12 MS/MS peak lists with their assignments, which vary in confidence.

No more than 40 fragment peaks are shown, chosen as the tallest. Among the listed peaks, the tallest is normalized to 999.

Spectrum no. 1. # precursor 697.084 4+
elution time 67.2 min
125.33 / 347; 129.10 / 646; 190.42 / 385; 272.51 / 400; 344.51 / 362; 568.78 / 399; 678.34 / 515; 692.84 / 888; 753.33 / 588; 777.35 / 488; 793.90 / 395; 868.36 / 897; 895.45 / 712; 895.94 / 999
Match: DEGRVYGEIVRVEATDKDC[Carbamidomethyl]TPRYG
Estimated confidence: 60%
Other candidates: anything else - 40%
Observed mass: 2784.307 Da
Fragment annotation: 895.94: b16++ iso1, 868.36: y7, 692.84: parent-NH3++++, 895.45: b16++, 753.33: y6, 678.34: b18+++, 777.35: b7

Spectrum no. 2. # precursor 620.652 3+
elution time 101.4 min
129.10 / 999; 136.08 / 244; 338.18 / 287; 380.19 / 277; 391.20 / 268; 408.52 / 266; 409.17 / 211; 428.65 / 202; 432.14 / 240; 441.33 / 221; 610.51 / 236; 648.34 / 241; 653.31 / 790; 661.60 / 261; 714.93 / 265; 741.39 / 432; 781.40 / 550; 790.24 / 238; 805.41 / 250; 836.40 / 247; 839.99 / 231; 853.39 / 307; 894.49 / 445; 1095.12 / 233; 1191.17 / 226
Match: [Acetyl]-SIHWSAEILKWEYR
Estimated confidence: 90%
Protein's organism: Trichoplusia ni | Observed mass: 1858.934 Da
Fragment annotation: 653.31: b5, 781.40: y5, 894.49: y6, 853.39: b7, 338.18: y2, 380.19: b3, 391.20: y5++, 136.08: Y immonium

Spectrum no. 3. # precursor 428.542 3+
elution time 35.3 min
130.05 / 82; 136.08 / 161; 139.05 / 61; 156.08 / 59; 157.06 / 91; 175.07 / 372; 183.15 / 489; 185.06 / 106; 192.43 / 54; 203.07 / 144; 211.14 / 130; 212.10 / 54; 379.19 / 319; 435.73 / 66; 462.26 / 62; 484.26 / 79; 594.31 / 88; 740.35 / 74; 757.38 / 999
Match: DSNPLPARHNY
Estimated confidence: 90%
Protein's organism: Trichoplusia ni | Observed mass: 1282.604 Da
Fragment annotation: 757.38: y6, 183.15: internal-PL-CO, 175.07: a2, 379.19: y6++, 136.08: Y immonium, 203.07: b2, 211.14: internal-PL, 185.06: b2-H2O, 484.26: y8++, 740.35: y6-NH3, 435.73: y7++, 462.26: internal-PARH, 212.10: internal-NP

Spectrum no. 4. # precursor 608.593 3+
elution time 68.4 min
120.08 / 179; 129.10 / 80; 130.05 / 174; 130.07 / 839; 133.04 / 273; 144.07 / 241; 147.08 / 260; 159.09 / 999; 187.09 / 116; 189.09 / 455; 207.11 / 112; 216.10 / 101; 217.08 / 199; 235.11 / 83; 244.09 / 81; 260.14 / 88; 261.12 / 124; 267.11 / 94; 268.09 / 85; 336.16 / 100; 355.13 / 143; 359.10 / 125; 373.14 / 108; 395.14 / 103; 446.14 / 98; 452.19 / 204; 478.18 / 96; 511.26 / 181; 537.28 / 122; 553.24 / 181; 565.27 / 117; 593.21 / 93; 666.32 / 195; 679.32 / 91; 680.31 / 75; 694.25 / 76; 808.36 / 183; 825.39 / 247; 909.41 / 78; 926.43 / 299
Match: DTC[Carbamidomethyl]SFTWTGQEHINQ
Estimated confidence: 90%
Protein's organism: Trichoplusia ni | Observed mass: 1822.757 Da
Fragment annotation: 159.09: W immonium, 189.09: a2, 926.43: y8, 133.04: C(cam) immonium, 147.08: y1, 825.39: y7, 452.19: internal-GQEH, 217.08: b2, 808.36: y7-NH3, 511.26: y4, 120.08: F immonium, 130.05: y1-NH3, 359.10: b3-H2O, 261.12: y2, 207.11: internal-SF-CO, 395.14: internal-C[Carbamidomethyl]SF, 336.16: internal-SFT, 446.14: b4-H2O, 267.11: internal-EH, 593.21: b5-H2O, 235.11: internal-SF, 244.09: y2-NH3, 909.41: y8-NH3, 694.25: b6-H2O

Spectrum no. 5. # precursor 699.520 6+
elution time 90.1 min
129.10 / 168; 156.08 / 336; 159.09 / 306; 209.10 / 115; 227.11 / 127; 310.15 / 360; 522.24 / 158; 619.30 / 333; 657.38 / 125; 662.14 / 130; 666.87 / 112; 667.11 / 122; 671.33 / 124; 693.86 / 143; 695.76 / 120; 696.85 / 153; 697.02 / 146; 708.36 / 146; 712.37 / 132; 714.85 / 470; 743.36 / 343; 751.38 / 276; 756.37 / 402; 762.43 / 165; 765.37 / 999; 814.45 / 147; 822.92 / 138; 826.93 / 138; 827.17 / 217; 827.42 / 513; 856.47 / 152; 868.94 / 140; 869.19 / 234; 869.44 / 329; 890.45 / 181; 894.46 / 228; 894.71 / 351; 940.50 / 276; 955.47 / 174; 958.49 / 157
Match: DTAHSVLEKELSWWREQARSTALASRAHSPATPSAHAH
Estimated confidence: 60%
Other candidates: anything else - 40%
Observed mass: 4191.076 Da
Fragment annotation: 310.15: y6++, 156.08: y1, 619.30: y6, 159.09: W immonium, 522.24: y5, 227.11: y2, 209.10: y2-H2O

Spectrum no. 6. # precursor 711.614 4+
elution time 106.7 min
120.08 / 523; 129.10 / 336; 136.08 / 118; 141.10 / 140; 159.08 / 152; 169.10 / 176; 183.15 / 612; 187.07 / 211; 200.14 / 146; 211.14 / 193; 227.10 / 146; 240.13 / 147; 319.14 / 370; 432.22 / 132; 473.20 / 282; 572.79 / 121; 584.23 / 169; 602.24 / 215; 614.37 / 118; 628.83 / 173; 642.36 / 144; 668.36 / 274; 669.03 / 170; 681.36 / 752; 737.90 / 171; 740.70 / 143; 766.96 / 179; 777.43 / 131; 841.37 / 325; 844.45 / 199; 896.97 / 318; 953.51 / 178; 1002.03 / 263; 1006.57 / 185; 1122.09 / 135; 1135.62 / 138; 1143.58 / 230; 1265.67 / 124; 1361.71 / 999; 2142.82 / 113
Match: DATNAEPAAPIGFNLPEEFQERVKIS
Estimated confidence: 90%
Protein's organism: Trichoplusia ni | Observed mass: 2842.427 Da
Fragment annotation: 1361.71: y11, 681.36: y11++, 183.15: internal-PI-CO, 120.08: F immonium, 319.14: internal-GFN, 841.37: b9, 896.97: y15++, 473.20: b5, 668.36: y17+++, 1002.03: y17++, 602.24: b6, 187.07: b2, 211.14: internal-PI, 1006.57: y8, 953.51: y16++, 169.10: internal-PA, 737.90: y12++, 584.23: b6-H2O, 159.08: a2, 240.13: internal-PAA, 227.10: internal-EP, 642.36: internal-PIGFNL, 141.10: internal-PA-CO, 1135.62: y9, 432.22: internal-IGFN

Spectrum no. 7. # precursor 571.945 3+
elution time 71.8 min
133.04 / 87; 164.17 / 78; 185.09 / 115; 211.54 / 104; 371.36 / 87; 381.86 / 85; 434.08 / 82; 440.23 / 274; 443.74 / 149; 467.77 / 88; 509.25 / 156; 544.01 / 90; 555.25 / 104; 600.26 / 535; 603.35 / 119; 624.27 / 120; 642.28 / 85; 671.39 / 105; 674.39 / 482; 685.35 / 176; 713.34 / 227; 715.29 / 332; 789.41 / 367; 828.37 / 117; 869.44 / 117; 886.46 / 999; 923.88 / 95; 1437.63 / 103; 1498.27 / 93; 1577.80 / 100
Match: DPRADC[Carbamidomethyl]LPDADRSLL
Estimated confidence: 99%
Protein's organism: Trichoplusia ni | Observed mass: 1712.813 Da
Fragment annotation: 886.46: y8, 600.26: internal-PRADC[Carbamidomethyl], 674.39: y6, 789.41: y7, 715.29: b6, 440.23: b4, 713.34: internal-PRADC[Carbamidomethyl]L, 443.74: y8++, 603.35: y5, 869.44: y8-NH3, 828.37: b7, 185.09: a2, 555.25: b5, 133.04: C(cam) immonium, 642.28: internal-PDADRS

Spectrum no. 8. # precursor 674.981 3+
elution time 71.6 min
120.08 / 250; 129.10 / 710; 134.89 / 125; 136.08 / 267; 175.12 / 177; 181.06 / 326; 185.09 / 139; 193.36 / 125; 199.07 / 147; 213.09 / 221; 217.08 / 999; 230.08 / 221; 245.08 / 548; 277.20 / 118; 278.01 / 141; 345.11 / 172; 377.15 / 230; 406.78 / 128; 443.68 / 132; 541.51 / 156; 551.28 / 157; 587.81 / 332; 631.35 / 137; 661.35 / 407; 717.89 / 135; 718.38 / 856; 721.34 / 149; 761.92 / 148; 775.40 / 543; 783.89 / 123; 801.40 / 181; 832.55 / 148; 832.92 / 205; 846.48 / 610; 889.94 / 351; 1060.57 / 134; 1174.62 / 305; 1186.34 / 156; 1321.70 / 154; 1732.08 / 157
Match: DENDDLFNDVKSTNQLR
Estimated confidence: 99%
Protein's organism: Trichoplusia ni | Observed mass: 2021.921 Da
Fragment annotation: 217.08: a2, 718.38: y6, 846.48: y7, 245.08: b2, 775.40: y13++, 661.35: y11++, 889.94: y15++, 587.81: y10++, 1174.62: y10, 120.08: F immonium, 377.15: internal-FND, 230.08: internal-ND, 832.92: y14++, 175.12: y1, 345.11: internal-NDD, 1321.70: y11, 631.35: y5, 717.89: y12++, 1060.57: y9

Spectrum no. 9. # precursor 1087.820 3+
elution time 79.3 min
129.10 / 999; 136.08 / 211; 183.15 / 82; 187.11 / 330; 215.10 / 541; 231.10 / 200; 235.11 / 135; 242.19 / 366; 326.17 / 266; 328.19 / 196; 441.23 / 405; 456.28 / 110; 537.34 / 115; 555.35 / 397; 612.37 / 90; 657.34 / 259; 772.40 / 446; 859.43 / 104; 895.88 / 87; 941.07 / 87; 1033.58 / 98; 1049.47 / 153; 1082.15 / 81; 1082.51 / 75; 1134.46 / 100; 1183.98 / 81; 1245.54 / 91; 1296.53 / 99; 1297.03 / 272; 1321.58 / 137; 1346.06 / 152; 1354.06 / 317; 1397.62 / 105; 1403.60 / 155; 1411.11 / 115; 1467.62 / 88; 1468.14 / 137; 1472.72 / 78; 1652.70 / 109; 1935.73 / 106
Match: DVLKVGTEMC[Carbamidomethyl]EPLHSEDSSC[Carbamidomethyl]GASPPHPLDP
Estimated confidence: 90%
Protein's organism: Trichoplusia ni | Observed mass: 3260.438 Da
Fragment annotation: 215.10: b2, 772.40: y7, 441.23: y4, 555.35: b5, 242.19: internal-LK, 187.11: a2, 1354.06: y25++, 326.17: y3-H2O, 657.34: y6-H2O, 231.10: y2, 328.19: b3, 1403.60: y26++, 1321.58: y13, 537.34: b5-H2O, 1411.11: b26++, 456.28: b4, 1652.70: y16, 859.43: y8, 1245.54: b23++, 612.37: b6, 1082.15: parent-NH3+++, 1472.72: b13

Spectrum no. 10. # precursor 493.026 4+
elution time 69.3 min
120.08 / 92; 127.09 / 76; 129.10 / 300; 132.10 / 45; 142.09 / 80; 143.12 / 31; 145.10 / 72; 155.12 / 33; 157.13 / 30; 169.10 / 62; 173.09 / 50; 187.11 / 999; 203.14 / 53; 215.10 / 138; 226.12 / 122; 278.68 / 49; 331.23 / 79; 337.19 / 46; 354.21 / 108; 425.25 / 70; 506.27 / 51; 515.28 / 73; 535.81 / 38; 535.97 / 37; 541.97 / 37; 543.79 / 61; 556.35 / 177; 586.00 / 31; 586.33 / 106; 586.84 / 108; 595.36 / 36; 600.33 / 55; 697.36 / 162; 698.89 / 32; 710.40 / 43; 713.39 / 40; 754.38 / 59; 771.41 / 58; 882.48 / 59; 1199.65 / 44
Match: DVTAVRGPDGKFGIPQKAI
Estimated confidence: 90%
Protein's organism: Trichoplusia ni | Observed mass: 1968.075 Da
Fragment annotation: 187.11: a2, 556.35: y5, 215.10: b2, 226.12: internal-PQ, 354.21: internal-PQK, 120.08: F immonium, 331.23: y3, 145.10: internal-TA-CO, 425.25: internal-PQKA, 203.14: y2, 173.09: internal-TA, 278.68: y5++, 132.10: y1

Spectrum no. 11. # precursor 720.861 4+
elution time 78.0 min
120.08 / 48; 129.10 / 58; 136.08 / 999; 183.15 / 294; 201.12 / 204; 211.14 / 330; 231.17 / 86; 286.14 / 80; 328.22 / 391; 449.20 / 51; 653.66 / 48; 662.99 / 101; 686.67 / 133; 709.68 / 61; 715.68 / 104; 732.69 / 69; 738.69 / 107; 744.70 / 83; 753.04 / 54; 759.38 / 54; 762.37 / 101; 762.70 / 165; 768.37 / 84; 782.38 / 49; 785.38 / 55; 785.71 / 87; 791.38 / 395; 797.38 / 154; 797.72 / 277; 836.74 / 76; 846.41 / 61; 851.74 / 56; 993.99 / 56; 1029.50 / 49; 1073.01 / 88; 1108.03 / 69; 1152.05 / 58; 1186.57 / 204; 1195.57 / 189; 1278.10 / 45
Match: DLGYIKMARNKDNHC[Carbamidomethyl]GIASSASYPLV
Estimated confidence: 90%
Protein's organism: Trichoplusia ni | Observed mass: 2879.415 Da
Fragment annotation: 136.08: Y immonium, 328.22: y3, 211.14: internal-PL, 183.15: internal-PL-CO, 797.72: b22+++ iso1, 201.12: a2, 1186.57: b22-H2O++, 1195.57: b22++, 797.38: b22+++, 686.67: b18+++, 715.68: b19+++, 662.99: b17+++, 1073.01: b19++, 231.17: y2, 768.37: b21+++, 744.70: b20+++, 286.14: b3, 1108.03: b20-NH3++, 1152.05: b21++, 993.99: b17++, 851.74: b23+++, 449.20: b4, 1029.50: b18++

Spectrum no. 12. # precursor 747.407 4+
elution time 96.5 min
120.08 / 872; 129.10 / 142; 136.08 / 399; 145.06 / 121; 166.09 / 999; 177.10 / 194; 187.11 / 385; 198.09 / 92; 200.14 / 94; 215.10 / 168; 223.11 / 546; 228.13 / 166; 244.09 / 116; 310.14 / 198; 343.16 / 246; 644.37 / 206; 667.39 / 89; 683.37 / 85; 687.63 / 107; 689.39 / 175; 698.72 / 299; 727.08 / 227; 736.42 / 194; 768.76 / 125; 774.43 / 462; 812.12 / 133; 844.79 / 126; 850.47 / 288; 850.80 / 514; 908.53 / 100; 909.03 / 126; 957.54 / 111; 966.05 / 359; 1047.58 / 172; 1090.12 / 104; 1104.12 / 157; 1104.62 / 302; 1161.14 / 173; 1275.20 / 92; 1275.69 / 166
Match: DVQLPARIAPRAAKSQLDYLNLDQSGF
Estimated confidence: 90%
Protein's organism: Trichoplusia ni | Observed mass: 2985.599 Da
Fragment annotation: 166.09: y1, 120.08: F immonium, 223.11: y2, 850.80: b23+++ iso1, 774.43: b21+++, 136.08: Y immonium, 187.11: a2, 966.05: b18++, 1104.62: b20++ iso1, 698.72: b19+++, 850.47: b23+++, 343.16: b3, 644.37: b18+++, 310.14: y3, 736.42: b20+++, 1161.14: b21++, 1047.58: b19++, 215.10: b2, 228.13: internal-VQ, 1104.12: b20++, 812.12: b22+++, 909.03: b17++ iso1, 145.06: internal-SG, 244.09: internal-DQ, 957.54: b18-NH3++, 908.53: b17++, 200.14: internal-AK, 1275.20: b23++

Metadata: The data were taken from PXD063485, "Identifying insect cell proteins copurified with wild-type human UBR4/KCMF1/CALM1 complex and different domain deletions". The sample analysed here came from Trichoplusia ni. Sample details: strain: High Five cells; material: purified recombinant human UBR4/KCMF1/CALM1 complex with copurified insect proteins; extract: HisTrap affinity and size-exclusion purification. The digesting enzyme was Asp-N. The peptide ions were fragmented by HCD; the mass spectrometer was Orbitrap Exploris 480.